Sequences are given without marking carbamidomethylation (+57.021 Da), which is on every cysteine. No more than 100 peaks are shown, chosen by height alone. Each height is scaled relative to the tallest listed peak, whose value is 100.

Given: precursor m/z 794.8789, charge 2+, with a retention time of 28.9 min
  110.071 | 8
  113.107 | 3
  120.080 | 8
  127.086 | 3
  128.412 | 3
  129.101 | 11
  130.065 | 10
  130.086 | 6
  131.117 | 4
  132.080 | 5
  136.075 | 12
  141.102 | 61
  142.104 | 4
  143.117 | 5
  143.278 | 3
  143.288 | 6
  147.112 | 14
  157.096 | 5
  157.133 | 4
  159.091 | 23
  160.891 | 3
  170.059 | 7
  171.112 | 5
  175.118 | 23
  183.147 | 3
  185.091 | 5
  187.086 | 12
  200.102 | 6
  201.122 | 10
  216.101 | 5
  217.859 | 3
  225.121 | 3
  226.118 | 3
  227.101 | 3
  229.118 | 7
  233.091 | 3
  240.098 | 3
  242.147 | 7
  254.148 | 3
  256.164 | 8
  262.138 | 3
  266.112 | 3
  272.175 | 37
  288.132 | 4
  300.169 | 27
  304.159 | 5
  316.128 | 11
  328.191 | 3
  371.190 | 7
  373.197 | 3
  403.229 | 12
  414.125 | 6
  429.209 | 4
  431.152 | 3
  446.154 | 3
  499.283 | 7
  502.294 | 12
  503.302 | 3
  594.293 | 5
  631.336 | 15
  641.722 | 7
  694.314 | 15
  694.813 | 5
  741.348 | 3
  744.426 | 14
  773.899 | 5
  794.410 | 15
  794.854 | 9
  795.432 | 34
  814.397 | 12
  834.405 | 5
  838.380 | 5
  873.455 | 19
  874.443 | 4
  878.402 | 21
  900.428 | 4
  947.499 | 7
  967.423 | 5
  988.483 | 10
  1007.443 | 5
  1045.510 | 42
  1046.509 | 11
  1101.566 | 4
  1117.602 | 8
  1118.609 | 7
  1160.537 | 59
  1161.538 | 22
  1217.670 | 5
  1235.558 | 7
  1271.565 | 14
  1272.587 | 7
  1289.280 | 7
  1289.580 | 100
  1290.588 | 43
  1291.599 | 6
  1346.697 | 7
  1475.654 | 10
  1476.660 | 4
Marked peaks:
Imm-W 159.091
y1 175.118
int. EV-CO 201.122
int. EV 229.118
a2 272.175
int. WE-CO 288.132
b2 300.169
y2 304.159
int. WE 316.128
y3 403.229
b3 429.209
int. WED 431.152
y4 502.294
y4 iso1 503.302
y5 631.336
y6 744.426
y7 873.455
y8 988.483
y9 1045.510
y9 iso1 1046.509
y10 1160.537
y10 iso1 1161.538
y11-H2O 1271.565
y11 1289.580
y11 iso1 1290.588
y11 iso2 1291.599
y12 1475.654
y12 iso1 1476.660
Sequences that fit:
1) IWEDGDELEVVER | 99%
Elemental formula: C69H105N17O26 | Theoretical neutral mass: 1587.7417 Da | Precursor error: +1.0 ppm | Share of listed intensity explained: 52% | Bonds covered: 12 of 12 | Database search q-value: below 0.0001 | Neutral mass: 1587.743 Da

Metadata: The biological source of the sample is Canis lupus lupus. Sample conditions: material: periodontal ligament stem cells. Cleaved with trypsin. Spectra from Q Exactive.